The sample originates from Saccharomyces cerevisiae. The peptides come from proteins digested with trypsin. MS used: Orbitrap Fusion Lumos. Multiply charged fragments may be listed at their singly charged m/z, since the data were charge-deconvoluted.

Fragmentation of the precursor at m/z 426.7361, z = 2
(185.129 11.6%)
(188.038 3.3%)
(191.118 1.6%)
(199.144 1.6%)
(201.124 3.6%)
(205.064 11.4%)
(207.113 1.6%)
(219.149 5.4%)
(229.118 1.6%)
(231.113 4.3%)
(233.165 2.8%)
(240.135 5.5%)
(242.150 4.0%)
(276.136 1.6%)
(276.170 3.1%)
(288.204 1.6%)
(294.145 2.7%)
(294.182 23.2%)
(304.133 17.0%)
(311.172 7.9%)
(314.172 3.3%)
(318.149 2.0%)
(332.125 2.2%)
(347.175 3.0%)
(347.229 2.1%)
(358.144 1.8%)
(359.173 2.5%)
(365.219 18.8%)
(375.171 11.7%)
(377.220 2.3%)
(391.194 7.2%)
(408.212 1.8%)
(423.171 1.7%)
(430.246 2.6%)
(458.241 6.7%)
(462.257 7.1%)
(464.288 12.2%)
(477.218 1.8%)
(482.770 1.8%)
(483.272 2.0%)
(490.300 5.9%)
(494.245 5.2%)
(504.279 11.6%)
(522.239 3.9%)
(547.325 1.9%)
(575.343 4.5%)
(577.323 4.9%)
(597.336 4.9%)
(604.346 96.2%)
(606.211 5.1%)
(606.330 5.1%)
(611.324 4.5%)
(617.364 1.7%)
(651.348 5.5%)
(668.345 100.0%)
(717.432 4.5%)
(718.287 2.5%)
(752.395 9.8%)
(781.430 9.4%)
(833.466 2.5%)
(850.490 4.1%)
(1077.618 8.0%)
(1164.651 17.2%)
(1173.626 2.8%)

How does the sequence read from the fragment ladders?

For precursor m/z 426.7361 and charge 2+: neutral mass 851.458 Da.

With water plus a proton (19.018) as the starting point, the y ladder from the C-terminus reads:
y2 294.182: +275.164 = a gap (could be F + K, in either order)
y3 365.219: +71.037 = A
y4 464.288: +99.069 = V
y5 611.324: +147.036 = M(+15.99)
y6 668.345: +57.021 = G
y7 781.430: +113.085 = L/I
The gap from the last y ion to the whole peptide (MH+) is 71.03, which corresponds to A

The b series is read from the N-terminus and starts from a proton (1.007):
b2 185.129: +184.122 = a gap (could be A + L/I, in either order)
b3 242.150: +57.021 = G

Reading, N- to C-terminus: ALGM(+15.99)VA<275.164> (unresolved stretches are given as masses). L is written for L/I.

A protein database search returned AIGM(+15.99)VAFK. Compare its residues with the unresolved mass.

275.164: FK, 275.163 by calculation
Total: 851.458 Da calculated, 851.458 Da from the precursor.

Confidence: confident, 99%
Interpreted peaks: y6 = 668.345 | y6-64 = 604.346 | y2 = 294.182 | y3 = 365.219 | int(GM(+15.99)V) = 304.133 | y4 = 464.288 | int(GM(+15.99)VA) = 375.171 | b2 = 185.129 | y7 = 781.430 | y5 = 611.324 | y7-64 = 717.432 | b3 = 242.150 | y2-18 = 276.170 | int(IGM(+15.99)) = 318.149 | y5-64 = 547.325